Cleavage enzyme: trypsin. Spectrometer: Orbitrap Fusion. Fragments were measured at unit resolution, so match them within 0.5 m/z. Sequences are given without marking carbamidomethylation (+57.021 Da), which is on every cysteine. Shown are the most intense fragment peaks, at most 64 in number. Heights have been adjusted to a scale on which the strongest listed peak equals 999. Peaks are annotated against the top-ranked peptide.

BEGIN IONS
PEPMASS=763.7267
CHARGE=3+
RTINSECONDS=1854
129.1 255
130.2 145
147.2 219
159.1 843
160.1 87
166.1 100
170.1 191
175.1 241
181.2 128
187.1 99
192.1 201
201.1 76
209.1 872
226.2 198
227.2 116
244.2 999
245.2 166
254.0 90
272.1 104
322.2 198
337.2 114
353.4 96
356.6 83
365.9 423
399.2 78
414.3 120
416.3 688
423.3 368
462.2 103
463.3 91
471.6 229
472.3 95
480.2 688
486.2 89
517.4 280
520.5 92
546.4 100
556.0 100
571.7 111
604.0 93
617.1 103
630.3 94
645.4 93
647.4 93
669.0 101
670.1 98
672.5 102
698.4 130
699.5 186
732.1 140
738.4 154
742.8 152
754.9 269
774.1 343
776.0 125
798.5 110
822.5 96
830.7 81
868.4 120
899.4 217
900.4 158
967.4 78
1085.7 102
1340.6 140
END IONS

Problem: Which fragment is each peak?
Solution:
y1 +K: 147.2
y2 +P: 244.2
y4 +GI: 414.3
y5^2 +E: 272.1
y6 +S: 630.3
b2 +AH: 209.1
b3 +I: 322.2
b14^2: 738.4
b15^2 +A: 774.1
b16^2 +I: 830.7
b19^2 +SEG: 967.4
y1-18: 129.1
a2: 181.2

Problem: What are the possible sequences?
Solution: AHIKEVAEHGGM[+15.9949]AQAISEGIPK
Reliability: confident

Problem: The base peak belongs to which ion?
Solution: Ion: y2. m/z: 244.2. Corresponds to the last 2 residues (PK), charge 1+.

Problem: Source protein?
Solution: Probable methylmalonyl-CoA mutase large subunit (MSMEG_3159, A0QX36), residues 439 to 460.

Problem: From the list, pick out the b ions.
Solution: b2, b3, b14, b15, b16 and b19.

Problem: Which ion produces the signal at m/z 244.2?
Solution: The peak at m/z 244.2 is y2: the last 2 residues (PK), charge 1+.